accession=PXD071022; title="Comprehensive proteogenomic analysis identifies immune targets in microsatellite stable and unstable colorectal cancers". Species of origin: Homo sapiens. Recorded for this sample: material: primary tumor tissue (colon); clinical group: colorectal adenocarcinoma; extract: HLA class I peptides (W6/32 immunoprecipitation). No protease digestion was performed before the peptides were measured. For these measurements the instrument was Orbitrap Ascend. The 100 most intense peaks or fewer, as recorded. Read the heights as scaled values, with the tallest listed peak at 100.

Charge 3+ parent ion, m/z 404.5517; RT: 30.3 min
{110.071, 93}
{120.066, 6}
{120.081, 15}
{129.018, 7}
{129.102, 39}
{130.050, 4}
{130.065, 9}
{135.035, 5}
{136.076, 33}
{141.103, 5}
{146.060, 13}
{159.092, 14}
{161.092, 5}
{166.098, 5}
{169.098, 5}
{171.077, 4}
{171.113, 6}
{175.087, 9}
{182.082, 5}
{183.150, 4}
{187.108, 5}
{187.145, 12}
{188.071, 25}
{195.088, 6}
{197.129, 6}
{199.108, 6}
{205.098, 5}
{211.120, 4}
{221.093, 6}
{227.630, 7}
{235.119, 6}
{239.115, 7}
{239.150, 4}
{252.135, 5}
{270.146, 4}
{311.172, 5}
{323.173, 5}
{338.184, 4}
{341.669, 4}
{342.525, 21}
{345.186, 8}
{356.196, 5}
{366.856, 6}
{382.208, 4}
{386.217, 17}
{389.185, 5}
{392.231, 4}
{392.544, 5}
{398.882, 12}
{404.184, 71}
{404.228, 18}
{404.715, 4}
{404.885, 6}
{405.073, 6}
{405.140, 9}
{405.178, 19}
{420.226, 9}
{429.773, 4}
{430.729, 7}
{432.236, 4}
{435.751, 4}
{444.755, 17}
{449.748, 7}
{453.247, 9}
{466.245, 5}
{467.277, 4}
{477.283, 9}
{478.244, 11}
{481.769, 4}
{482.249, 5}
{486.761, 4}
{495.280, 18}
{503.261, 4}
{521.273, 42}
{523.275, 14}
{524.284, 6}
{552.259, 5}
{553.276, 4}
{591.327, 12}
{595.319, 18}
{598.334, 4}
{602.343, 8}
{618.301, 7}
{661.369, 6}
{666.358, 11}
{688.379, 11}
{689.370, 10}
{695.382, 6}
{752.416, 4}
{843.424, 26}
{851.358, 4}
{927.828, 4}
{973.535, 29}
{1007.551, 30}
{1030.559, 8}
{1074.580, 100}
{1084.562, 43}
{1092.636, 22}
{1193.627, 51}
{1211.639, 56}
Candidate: HTIGGSRRAAW, 99%
Elemental formula: C52H82N20O14
Mass error: +1.1 ppm
Intensity explained: 29%
Cleavages seen: 6 of 10
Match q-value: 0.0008
From protein: Large ribosomal subunit protein eL15 (RPL15, P61313)
Taxon: Homo sapiens
Measured neutral mass: 1210.633 Da
Fragment matches: 1074.580 -> y10, 110.071 -> imm H, 1211.639 -> prec, 1007.551 -> b10, 973.535 -> y9, 843.424 -> y8-NH3, 159.092 -> imm W, 430.729 -> y8++, 239.115 -> b2, 205.098 -> y1, 466.245 -> b5, 211.120 -> a2, 553.276 -> b6